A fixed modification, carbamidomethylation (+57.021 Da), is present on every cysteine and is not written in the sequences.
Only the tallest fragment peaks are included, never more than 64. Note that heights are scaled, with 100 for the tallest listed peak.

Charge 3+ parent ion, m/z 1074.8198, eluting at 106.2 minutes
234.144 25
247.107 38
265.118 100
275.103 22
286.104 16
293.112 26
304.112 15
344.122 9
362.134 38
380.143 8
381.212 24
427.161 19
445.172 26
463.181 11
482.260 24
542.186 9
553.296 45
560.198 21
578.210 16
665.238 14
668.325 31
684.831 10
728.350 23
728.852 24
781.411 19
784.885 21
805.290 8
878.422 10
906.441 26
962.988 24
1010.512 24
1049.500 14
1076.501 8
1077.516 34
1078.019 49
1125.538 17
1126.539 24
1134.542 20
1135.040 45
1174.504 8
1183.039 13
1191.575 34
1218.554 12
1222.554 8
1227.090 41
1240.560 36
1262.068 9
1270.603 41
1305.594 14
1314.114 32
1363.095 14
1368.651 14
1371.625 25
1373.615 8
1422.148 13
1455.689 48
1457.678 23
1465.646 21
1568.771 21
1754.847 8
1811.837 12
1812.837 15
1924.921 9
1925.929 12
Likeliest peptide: EYSTDSSANNGGDLGWISKDDTQLDATFSK
Conf.: 0.99
Alternatives: n/a
Chemical formula: C136H204N36O55
Calculated mass: 3221.4273 Da
Error: +3.2 ppm
Share of listed intensity explained: 83%
From protein: Foldase protein PrsA (prsA, A0ABM5LUI5)
Observed mass: 3221.438 Da
Residues the ladder does not order: E1-Y2, G11-D13, T22-Q23, S29-K30
Fragment ions:
234.144 25 y2
247.107 38 n/a
265.118 100 a2
275.103 22 b2-H2O
286.104 16 int STD-H2O
293.112 26 b2
304.112 15 int STD
344.122 9 int NGGD
362.134 38 b3-H2O
380.143 8 b3
381.212 24 y3
427.161 19 n/a
445.172 26 n/a
463.181 11 b4-H2O
482.260 24 y4
542.186 9 n/a
553.296 45 y5
560.198 21 n/a
578.210 16 b5-H2O
665.238 14 b6-H2O
668.325 31 y6
684.831 10 y12 2+
728.350 23 y13 2+
728.852 24 y13 2+ isotope
781.411 19 y7
784.885 21 y14 2+
805.290 8 n/a
878.422 10 n/a
906.441 26 y16 2+
962.988 24 y17 2+
1010.512 24 y9
1049.500 14 n/a
1076.501 8 n/a
1077.516 34 y20 2+
1078.019 49 y20 2+ isotope
1125.538 17 y10
1126.539 24 y10 isotope
1134.542 20 y21 2+
1135.040 45 y21 2+ isotope
1174.504 8 n/a
1183.039 13 y22-NH3 2+
1191.575 34 y22 2+
1218.554 12 y23-NH3 2+
1222.554 8 y11-H2O
1227.090 41 y23 2+
1240.560 36 y11
1262.068 9 y24-NH3 2+
1270.603 41 y24 2+
1305.594 14 y25-NH3 2+
1314.114 32 y25 2+
1363.095 14 y26-NH3 2+
1368.651 14 y12
1371.625 25 y26 2+
1373.615 8 n/a
1422.148 13 y27 2+
1455.689 48 y13
1457.678 23 n/a
1465.646 21 y28 2+
1568.771 21 y14
1754.847 8 y15
1811.837 12 n/a
1812.837 15 n/a
1924.921 9 n/a
1925.929 12 n/a

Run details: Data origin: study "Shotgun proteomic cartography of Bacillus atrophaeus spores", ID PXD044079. The sample under study is from Bacillus atrophaeus ATCC 9372. Sample conditions: strain: ATCC 9372; material: spores; extract: SDS-PAGE single band, trypsin digest. The proteins underwent trypsin digestion. Spectra were acquired on Q Exactive HF.